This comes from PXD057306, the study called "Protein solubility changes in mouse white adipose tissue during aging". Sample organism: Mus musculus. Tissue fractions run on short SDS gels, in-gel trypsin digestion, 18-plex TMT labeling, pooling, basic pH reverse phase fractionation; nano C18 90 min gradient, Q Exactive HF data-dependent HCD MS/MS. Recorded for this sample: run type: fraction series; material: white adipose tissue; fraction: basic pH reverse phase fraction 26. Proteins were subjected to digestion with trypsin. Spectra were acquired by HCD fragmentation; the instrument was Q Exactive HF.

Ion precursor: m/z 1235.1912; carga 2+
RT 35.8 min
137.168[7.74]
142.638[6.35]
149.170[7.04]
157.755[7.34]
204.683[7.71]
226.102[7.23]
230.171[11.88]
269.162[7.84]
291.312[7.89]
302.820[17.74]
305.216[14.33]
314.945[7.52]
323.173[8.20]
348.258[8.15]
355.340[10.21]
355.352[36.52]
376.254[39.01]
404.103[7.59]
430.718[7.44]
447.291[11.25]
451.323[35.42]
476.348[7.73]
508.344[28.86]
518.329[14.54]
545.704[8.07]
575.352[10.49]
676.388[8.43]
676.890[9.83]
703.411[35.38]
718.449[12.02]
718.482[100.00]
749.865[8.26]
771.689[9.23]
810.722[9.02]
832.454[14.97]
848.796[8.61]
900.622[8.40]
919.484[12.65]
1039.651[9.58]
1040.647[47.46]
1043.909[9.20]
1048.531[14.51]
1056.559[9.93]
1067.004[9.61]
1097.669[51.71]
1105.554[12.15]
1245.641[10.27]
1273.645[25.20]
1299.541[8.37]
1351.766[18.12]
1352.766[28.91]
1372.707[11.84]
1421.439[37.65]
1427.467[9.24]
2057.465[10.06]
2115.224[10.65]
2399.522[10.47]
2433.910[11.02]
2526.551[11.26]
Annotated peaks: 451.323 (y1), 508.344 (y2), 718.482 (y4), 1040.647 (y7), 1097.669 (y8), 376.254 (b1), 447.291 (b2), 518.329 (b3), 575.352 (b4), 703.411 (b5), 832.454 (b6), 919.484 (b7), 1048.531 (b8), 1105.554 (b9), 1273.645 (b11), 1372.707 (b12), 348.258 (a1), 1245.641 (a11), 323.173 (internal-PPQ), 305.216 (whole tag)
Putative peptide: (tmtpro)-AAAGQESEGPAVGPPQPLGK(tmtpro)
Certainty: almost certain, 99%
Mods: a TMTpro tag on the N-terminus and a TMTpro tag on K20 | Formula: C96[13C]14H179N25[15N]4O34 | Theoretical neutral mass: 2468.3520 Da | Mass error: +6.4 ppm | Backbone bonds with an ion: 15 of 19 | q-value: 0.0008 | Species: Mus musculus | Observed mass: 2468.368 Da | Stretches of unproven order: P10-A11, P14-Q16, P17-L18